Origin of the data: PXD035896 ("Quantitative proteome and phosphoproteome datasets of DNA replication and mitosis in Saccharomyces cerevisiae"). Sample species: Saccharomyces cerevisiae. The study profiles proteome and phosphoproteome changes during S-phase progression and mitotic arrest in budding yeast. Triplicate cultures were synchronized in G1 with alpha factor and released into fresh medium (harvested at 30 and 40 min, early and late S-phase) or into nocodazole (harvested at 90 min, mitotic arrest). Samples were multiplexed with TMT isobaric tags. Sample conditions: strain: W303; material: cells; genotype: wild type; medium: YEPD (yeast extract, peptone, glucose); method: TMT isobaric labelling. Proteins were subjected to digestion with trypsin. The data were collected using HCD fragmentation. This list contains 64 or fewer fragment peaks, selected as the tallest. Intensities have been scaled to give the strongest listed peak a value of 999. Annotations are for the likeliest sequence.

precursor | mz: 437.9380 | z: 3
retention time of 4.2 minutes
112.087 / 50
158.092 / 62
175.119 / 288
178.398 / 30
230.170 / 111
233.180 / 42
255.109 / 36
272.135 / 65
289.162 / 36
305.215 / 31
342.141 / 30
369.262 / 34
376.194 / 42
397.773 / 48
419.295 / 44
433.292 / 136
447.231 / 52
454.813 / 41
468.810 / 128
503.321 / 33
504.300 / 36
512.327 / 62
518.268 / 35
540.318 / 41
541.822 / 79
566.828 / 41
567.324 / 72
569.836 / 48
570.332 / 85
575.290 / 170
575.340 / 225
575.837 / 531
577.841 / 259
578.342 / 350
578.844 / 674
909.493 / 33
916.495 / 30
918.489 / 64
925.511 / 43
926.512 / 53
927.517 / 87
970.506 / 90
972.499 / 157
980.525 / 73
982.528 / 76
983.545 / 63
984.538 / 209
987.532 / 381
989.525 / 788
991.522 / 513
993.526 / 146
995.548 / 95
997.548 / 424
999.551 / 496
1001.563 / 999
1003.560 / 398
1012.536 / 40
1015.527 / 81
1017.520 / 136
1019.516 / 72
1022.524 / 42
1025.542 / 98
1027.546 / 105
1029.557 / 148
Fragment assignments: 175.12: y1 +R; 289.16: y2 +N; 376.19: y3 +S; 447.23: y4 +A; 518.27: y5 +A; 575.29: y6 +G; 369.26: b1^2 +(+304.21)-K(+304.21); 397.77: b2^2 +G; 433.29: b3^2 +A; 468.81: b4^2 +A; 512.33: b5^2 +S; 158.09: y1-NH3; 272.14: y2-NH3; 503.32: b5-H2O^2; 112.09: imm R-NH3; 305.22: intact tag
Rank 1: (+304.21)-K(+304.21)GAASNR
ID confidence: fairly confident, 90%
Alternative assignments: none close
Mods: a TMTpro tag on the N-terminus and a TMTpro tag on K1 | Theoretical neutral mass: 1310.7916 Da | Precursor error: +0.5 ppm | Bonds covered: 6 of 6 | Order not fixed by the main ion series: none